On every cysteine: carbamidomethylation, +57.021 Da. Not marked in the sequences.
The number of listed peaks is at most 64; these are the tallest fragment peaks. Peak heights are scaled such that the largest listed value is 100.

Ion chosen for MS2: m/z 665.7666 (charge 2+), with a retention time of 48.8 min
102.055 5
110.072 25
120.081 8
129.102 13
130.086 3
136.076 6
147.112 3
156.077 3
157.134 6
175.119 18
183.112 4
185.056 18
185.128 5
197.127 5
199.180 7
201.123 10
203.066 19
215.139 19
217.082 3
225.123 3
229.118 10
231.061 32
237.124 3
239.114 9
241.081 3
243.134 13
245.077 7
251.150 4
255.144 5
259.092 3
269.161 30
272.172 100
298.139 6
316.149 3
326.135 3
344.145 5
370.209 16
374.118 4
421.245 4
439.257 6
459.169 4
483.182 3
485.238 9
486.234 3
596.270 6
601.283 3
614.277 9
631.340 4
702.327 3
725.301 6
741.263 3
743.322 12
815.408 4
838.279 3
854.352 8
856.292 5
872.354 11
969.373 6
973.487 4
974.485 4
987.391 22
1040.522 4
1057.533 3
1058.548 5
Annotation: 102.06 [imm E], 110.07 [imm H], 203.07 [a2], 231.06 [b2], 251.15 [y2-H2O], 269.16 [y2], 316.15 [a3], 326.14 [b3-H2O], 344.15 [b3], 370.21 [y3], 374.12 [int. DEE], 459.17 [b4], 483.18 [int. EDTH], 485.24 [y4], 596.27 [y5-H2O], 614.28 [y5], 743.32 [y6], 854.35 [y7-H2O], 872.35 [y7], 969.37 [y8-H2O], 987.39 [y8]
First choice: DDLDEEEDTHL
ID confidence: 0.99
Formula: C53H79N13O27
Error: -1.6 ppm
Intensity explained: 39%
Bond coverage: 8 of 10
Precursor neutral mass: 1329.519 Da
Residues the ladder does not order: H10-L11

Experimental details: Sampled organism(s): Homo sapiens. Sample conditions: strain: VCaP; material: prostate cancer cell line. Proteolytic enzyme: trypsin. Mass spectrometer Q Exactive Plus, fragmentation HCD.